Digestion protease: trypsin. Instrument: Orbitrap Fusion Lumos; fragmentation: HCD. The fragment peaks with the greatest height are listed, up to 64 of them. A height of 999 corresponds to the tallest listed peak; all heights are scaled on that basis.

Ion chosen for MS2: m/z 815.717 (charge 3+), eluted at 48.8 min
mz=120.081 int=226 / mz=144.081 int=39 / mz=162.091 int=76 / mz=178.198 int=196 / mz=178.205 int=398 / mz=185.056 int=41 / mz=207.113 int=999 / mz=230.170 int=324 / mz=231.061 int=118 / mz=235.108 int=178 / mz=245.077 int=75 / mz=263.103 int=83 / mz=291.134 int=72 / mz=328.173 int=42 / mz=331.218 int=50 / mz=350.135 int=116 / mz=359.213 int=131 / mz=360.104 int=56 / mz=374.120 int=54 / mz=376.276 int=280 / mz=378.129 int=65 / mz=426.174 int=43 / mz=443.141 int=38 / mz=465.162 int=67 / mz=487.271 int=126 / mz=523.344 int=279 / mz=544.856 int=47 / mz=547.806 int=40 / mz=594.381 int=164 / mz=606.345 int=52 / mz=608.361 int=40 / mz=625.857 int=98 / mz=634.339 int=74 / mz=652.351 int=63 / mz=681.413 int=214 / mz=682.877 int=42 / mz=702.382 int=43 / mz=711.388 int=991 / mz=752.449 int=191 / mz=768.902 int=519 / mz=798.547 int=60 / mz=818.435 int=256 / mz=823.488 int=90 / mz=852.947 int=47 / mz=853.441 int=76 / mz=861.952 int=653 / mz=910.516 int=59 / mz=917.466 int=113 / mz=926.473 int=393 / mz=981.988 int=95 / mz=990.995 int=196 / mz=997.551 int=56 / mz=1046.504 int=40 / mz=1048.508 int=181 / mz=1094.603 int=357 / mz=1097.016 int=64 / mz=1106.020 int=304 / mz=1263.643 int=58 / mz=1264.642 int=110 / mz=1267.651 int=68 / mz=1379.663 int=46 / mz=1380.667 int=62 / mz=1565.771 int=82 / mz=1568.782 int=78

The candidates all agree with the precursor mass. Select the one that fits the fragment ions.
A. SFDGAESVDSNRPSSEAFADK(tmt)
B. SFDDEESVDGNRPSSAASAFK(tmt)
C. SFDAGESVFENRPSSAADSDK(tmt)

Candidate B, SFDDEESVDGNRPSSAASAFK(tmt). Tally of matched b and y ions: 5 for A, 23 for B and 5 for C.

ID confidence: near certain, 99%
Fragment ions: 376.276: y1 | 523.344: y2 | 594.381: y3 | 681.413: y4 | 752.449: y5 | 823.488: y6 | 910.516: y7 | 997.551: y8 | 1094.603: y9 | 547.806: y9++ | 625.857: y10++ | 682.877: y11++ | 711.388: y12++ | 768.902: y13++ | 818.435: y14++ | 861.952: y15++ | 926.473: y16++ | 990.995: y17++ | 1048.508: y18++ | 1106.020: y19++ | 235.108: b2 | 350.135: b3 | 465.162: b4 | 702.382: y12-H2O++ | 852.947: y15-H2O++ | 853.441: y15-NH3++ | 917.466: y16-H2O++ | 981.988: y17-H2O++ | 1097.016: y19-H2O++ | 207.113: a2 | 231.061: int DD | 245.077: int DE | 263.103: int FD | 328.173: int GNR | 360.104: int DDE | 374.120: int DEE | 378.129: int FDD | 120.081: imm F | 230.170: cleaved tag